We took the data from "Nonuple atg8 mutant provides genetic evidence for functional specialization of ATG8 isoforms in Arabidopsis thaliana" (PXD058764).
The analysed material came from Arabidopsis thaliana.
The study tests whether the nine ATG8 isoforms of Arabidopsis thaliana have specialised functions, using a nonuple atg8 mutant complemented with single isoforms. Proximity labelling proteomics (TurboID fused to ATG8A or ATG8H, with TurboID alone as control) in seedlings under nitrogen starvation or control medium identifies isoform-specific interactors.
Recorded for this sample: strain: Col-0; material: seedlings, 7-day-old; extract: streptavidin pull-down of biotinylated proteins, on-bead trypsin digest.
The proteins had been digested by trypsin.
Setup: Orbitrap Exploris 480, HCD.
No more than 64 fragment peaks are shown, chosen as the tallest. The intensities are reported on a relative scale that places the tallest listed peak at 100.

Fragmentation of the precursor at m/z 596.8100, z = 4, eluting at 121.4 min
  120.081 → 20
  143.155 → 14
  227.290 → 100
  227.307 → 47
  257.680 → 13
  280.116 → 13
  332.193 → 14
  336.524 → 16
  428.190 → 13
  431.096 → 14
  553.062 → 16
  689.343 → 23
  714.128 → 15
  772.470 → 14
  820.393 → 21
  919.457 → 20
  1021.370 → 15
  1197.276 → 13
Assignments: y_3 = 332.193, y_6 = 689.343, y_7 = 820.393, y_8 = 919.457
Peptide call: AAGATWIQLDEPVLVMDLEGQK (prob. 0.60)